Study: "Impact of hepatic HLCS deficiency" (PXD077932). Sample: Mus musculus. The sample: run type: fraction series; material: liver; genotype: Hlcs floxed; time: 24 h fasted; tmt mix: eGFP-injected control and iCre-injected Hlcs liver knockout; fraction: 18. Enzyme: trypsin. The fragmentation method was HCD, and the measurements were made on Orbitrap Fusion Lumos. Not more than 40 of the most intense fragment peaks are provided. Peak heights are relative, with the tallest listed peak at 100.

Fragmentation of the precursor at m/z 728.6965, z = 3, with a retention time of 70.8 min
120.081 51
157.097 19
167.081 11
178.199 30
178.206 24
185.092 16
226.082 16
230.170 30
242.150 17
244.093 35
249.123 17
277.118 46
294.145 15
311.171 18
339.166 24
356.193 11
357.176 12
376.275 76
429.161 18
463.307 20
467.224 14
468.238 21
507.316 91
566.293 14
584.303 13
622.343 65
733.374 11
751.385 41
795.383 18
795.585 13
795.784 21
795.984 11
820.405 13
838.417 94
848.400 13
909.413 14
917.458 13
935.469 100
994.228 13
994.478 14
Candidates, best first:
1. ENIQVFEFELPSEDMK(tmt) [near certain]
Chemical formula: C95[13C]4H151N20[15N]O32S | Monoisotopic mass: 2183.0659 Da | Cleavages seen: 9 of 15 | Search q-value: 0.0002
Ion assignments: 120.081 [immonium F], 157.097 [PS-28 internal], 167.081 [PS-18 internal], 185.092 [PS internal], 226.082 [b(2)-18], 230.170 [intact tag], 242.150 [IQ internal], 244.093 [b(2)], 249.123 [FE-28 internal], 277.118 [FE internal], 339.166 [b(3)-18], 356.193 [NIQ internal], 357.176 [b(3)], 376.275 [y(1)], 429.161 [PSED internal], 467.224 [b(4)-18], 468.238 [y(6)^2], 507.316 [y(2)], 566.293 [b(5)-18], 584.303 [b(5)], 622.343 [y(3)], 733.374 [y(4)-18], 751.385 [y(4)], 820.405 [y(5)-18], 838.417 [y(5)], 917.458 [y(6)-18], 935.469 [y(6)]